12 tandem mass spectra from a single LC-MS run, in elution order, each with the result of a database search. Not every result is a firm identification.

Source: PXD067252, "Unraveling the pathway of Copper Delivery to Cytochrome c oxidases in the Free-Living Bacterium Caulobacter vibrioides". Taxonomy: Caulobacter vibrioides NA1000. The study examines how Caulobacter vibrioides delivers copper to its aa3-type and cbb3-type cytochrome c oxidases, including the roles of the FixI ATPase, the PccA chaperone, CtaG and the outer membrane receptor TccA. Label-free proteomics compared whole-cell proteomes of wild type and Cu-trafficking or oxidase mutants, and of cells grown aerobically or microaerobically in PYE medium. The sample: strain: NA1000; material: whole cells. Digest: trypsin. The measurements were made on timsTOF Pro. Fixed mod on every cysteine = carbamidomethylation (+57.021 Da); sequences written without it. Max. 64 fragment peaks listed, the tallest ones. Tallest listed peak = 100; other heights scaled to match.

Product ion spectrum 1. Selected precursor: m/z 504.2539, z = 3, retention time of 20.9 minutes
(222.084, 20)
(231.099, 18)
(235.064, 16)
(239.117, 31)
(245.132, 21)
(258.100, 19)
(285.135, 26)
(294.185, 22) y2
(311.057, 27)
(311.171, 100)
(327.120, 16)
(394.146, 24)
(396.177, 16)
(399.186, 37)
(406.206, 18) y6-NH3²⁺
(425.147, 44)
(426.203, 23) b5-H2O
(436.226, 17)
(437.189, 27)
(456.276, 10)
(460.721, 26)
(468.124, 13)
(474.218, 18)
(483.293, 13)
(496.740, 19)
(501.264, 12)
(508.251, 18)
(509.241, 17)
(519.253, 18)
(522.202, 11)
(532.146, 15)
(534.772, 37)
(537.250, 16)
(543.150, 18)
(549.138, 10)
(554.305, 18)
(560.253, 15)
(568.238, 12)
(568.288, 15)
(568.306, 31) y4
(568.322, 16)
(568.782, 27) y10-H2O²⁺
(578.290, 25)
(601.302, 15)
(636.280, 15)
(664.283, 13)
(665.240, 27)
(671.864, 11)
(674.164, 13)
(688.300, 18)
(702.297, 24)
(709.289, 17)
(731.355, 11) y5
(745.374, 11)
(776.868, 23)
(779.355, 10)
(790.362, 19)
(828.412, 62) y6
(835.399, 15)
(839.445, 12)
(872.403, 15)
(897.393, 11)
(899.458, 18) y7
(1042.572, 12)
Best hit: EAGVSPAAPYHHFK
ID confidence: 90%
PTMs: none | Cleavages seen: 5 of 13 | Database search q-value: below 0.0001

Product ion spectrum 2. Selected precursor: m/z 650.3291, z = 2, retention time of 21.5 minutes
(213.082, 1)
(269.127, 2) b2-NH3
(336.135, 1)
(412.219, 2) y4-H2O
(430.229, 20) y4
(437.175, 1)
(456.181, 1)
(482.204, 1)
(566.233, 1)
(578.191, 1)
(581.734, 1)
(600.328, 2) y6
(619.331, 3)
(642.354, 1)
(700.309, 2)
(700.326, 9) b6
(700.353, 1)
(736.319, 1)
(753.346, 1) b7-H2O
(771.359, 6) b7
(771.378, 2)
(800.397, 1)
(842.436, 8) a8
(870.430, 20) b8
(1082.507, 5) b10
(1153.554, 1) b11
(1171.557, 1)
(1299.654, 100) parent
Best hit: ERGELDAVPDAK
ID confidence: 90%
PTMs: none | Cleavages seen: 5 of 11 | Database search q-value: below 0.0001

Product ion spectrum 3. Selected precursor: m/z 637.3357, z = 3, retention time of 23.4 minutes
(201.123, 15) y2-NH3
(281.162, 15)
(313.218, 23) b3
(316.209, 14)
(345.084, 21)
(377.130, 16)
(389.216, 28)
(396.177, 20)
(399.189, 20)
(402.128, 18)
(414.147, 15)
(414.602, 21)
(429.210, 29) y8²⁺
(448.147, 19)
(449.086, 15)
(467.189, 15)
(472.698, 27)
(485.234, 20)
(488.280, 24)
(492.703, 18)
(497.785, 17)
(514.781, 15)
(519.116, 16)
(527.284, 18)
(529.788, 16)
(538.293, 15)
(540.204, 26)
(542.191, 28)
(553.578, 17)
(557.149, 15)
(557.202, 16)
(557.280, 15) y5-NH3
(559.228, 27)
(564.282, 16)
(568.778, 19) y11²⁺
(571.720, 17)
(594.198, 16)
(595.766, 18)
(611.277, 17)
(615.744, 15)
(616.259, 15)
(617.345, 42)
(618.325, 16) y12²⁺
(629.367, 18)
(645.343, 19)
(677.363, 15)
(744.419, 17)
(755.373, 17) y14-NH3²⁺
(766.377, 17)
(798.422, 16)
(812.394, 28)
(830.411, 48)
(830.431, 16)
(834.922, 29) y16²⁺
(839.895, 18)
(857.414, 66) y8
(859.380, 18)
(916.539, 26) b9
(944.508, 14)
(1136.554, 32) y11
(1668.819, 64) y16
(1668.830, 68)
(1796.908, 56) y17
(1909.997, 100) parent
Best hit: IKAAQYVAAHPGEVCPAK
ID confidence: 90%
PTMs: only the fixed ones | Cleavages seen: 7 of 17 | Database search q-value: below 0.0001

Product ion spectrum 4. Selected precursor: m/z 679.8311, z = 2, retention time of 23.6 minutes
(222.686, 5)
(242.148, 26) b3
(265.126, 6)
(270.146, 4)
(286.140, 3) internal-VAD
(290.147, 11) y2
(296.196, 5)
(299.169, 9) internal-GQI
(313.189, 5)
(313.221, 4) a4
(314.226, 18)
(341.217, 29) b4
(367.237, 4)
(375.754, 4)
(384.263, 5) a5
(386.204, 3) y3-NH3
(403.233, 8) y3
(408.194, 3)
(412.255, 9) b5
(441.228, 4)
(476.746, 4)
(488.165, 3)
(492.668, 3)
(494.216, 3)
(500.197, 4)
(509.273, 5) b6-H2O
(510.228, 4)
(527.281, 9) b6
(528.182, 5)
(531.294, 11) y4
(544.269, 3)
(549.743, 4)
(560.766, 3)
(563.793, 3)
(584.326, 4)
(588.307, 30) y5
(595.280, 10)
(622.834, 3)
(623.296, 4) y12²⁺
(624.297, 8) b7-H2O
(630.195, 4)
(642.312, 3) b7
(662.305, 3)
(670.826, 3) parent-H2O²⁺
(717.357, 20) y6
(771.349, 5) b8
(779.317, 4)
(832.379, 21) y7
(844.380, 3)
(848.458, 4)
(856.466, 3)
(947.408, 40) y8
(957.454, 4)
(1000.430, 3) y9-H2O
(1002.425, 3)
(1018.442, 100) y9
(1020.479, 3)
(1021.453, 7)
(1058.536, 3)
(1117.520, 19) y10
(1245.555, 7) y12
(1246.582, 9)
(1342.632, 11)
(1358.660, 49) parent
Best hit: IGAVADDEGQIDR
ID confidence: 99%
PTMs: none | Cleavages seen: 10 of 12 | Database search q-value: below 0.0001

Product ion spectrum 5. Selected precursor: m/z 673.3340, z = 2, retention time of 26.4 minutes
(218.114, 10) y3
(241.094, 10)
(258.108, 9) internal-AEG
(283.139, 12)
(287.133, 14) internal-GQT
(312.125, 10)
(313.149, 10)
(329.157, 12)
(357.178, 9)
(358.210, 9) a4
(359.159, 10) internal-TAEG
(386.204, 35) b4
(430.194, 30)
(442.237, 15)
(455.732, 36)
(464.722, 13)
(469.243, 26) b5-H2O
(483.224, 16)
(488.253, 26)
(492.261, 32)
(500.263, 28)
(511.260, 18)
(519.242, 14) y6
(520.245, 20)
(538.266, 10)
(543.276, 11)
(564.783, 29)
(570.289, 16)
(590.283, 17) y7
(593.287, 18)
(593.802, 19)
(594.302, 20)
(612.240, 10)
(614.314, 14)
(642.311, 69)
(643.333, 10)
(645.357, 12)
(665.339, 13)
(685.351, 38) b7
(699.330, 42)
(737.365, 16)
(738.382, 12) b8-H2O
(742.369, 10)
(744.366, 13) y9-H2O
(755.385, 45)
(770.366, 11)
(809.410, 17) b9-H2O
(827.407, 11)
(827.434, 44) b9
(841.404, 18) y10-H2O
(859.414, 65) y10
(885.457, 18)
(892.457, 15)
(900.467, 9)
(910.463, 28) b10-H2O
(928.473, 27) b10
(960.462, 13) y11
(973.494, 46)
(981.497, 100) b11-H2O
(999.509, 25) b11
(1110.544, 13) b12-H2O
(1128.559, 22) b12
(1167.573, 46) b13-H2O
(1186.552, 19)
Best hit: SLGQTPTAATAEGAA
ID confidence: 99%
PTMs: none | Cleavages seen: 8 of 14 | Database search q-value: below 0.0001

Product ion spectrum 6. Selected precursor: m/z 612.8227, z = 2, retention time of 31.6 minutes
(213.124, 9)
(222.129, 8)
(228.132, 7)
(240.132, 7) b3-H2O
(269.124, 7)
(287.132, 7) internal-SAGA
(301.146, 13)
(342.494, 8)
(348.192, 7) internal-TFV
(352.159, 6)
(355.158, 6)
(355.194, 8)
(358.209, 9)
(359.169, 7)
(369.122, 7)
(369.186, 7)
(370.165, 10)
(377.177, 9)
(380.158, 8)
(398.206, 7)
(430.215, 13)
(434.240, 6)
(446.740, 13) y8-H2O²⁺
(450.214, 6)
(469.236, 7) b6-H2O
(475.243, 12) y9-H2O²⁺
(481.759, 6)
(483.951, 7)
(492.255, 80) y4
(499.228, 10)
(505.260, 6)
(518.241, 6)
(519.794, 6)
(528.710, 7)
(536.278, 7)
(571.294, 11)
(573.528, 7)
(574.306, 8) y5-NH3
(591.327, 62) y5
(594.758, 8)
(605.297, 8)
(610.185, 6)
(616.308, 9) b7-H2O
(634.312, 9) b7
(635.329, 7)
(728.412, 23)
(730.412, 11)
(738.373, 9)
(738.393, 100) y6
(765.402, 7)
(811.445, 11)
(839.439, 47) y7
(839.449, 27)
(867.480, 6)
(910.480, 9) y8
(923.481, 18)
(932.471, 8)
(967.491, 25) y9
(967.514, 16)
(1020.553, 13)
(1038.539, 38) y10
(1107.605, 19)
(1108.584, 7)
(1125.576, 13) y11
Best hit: VSAGATFVPGYR
ID confidence: 99%
PTMs: none | Cleavages seen: 8 of 11 | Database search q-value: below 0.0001

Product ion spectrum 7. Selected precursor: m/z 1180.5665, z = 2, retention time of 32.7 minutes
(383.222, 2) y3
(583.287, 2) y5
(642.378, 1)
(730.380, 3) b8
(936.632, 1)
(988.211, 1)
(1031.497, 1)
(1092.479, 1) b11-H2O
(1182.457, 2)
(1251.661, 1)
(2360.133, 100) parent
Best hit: GSGVQTTVGCYPTEGGLIEAHAR
ID confidence: 60%
Competing matches: none of these (40%)

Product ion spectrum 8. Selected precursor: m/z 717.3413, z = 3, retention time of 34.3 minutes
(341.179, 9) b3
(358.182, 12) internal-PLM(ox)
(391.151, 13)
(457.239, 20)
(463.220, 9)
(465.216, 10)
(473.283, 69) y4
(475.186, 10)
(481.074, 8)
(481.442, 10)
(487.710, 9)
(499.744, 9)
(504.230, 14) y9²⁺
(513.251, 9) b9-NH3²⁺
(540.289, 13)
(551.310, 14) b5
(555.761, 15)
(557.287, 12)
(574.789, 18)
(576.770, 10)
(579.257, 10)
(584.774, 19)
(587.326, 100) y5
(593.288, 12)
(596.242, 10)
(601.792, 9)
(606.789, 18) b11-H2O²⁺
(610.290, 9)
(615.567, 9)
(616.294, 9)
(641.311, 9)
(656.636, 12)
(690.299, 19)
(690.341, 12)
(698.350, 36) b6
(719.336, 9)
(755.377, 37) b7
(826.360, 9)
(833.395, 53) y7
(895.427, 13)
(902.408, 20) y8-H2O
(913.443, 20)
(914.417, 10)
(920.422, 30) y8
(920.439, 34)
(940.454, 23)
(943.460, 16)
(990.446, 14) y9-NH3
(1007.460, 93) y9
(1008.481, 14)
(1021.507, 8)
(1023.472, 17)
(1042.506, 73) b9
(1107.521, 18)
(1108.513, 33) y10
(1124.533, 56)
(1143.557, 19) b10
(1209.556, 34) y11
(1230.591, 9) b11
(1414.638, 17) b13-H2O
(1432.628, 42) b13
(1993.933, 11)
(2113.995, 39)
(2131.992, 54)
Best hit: KPDPLM(ox)GWTTSSDMNGQIR
ID confidence: 99%
PTMs: oxidation on M6 | Cleavages seen: 12 of 18 | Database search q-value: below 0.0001

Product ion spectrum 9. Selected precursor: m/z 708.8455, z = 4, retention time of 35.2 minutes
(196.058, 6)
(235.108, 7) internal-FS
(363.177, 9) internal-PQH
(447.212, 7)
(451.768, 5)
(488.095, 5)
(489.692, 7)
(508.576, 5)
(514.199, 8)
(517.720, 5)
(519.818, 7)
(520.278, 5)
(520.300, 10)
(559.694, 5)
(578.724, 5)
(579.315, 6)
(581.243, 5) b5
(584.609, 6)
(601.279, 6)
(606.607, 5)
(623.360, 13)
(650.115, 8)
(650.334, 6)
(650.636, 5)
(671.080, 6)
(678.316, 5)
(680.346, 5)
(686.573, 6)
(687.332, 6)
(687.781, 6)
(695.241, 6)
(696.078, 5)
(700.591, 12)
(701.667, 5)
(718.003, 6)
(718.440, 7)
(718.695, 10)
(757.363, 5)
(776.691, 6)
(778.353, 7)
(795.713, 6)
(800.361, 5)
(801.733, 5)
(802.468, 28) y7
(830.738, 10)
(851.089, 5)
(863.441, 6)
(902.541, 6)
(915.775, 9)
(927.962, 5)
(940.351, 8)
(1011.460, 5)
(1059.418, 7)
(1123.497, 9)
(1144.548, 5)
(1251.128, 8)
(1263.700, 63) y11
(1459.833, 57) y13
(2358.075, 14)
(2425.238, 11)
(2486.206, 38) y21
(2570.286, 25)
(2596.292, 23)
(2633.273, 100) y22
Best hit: AQFSM(ox)VYDHYDPVPQHVADEVIKK
ID confidence: 90%
PTMs: oxidation on M5 | Cleavages seen: 6 of 23 | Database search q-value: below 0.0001

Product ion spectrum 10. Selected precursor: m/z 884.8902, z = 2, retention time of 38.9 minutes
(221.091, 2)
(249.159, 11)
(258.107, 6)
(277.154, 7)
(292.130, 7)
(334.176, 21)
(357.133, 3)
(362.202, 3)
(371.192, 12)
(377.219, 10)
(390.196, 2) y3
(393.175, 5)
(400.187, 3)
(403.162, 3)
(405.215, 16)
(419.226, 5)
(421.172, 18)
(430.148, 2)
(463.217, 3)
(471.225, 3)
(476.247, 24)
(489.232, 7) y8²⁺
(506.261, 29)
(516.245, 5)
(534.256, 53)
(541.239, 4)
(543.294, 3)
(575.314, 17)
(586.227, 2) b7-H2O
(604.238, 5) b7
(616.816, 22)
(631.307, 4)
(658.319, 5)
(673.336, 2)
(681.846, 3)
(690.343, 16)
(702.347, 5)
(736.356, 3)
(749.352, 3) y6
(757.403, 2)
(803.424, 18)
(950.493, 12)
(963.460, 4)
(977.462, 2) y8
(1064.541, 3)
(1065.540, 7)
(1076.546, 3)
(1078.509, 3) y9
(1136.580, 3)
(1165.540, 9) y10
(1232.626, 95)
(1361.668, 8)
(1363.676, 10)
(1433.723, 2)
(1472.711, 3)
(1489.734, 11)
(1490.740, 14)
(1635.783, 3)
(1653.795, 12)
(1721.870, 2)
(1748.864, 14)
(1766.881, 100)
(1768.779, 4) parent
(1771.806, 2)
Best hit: DGGMSGVSTDLMDLDQK
ID confidence: 90%
PTMs: none | Cleavages seen: 5 of 16 | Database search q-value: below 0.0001
Likely also present: LYGAEPANFLDVGGGASK, charge 2, m/z 883.44; its peaks: b2 277.154, b3 334.176, y4 362.202, b4 405.215, y5 419.226, y6 476.247, b5 534.256, y7 575.314, b6 631.307, y8 690.343, b7 702.347, y9 803.424, y10 950.493, b9 963.460, y11 1064.541, b10 1076.546, y13 1232.626, y14 1361.668, y16 1489.734

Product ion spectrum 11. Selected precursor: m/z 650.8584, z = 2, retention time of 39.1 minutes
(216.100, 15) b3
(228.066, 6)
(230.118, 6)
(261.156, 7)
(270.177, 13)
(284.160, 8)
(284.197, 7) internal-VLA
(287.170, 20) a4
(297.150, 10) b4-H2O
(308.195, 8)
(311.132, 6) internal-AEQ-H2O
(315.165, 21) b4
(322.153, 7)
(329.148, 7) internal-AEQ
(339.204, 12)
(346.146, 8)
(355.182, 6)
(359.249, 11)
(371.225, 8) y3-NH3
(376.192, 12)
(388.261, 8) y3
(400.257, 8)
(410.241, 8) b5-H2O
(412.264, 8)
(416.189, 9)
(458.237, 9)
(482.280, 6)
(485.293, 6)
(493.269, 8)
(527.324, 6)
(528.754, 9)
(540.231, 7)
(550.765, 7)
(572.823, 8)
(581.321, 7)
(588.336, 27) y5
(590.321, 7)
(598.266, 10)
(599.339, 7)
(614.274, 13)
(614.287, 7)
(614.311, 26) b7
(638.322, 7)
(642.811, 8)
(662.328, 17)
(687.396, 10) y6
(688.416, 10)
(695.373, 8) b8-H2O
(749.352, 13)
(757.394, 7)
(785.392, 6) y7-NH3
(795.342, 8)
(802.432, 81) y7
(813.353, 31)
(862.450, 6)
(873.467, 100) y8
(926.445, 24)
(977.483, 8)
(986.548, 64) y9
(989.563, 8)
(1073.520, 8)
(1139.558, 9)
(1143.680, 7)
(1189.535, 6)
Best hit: SAGVLADVAEQLK
ID confidence: 99%
PTMs: none | Cleavages seen: 7 of 12 | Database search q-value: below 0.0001

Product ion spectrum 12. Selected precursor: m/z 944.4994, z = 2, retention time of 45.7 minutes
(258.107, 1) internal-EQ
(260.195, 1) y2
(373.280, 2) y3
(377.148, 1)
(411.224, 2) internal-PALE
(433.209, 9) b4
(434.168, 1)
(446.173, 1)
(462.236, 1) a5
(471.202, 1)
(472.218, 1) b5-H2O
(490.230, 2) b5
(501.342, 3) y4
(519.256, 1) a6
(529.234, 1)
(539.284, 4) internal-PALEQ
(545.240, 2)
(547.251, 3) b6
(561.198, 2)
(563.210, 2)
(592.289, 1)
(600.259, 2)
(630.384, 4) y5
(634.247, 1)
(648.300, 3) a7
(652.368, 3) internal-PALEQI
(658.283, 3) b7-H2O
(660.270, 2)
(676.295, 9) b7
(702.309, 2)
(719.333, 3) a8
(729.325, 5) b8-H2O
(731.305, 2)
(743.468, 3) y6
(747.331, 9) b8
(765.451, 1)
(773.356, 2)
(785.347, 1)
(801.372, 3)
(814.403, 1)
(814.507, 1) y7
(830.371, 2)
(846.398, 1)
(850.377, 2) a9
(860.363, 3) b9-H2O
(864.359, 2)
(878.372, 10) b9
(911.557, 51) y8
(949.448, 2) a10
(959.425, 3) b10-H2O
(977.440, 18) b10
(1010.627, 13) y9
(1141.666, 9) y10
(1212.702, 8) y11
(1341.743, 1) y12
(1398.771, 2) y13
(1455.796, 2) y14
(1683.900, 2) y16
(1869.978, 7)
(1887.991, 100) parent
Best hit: FGLDGGEAMVPALEQIIK
ID confidence: 99%
PTMs: none | Cleavages seen: 14 of 17 | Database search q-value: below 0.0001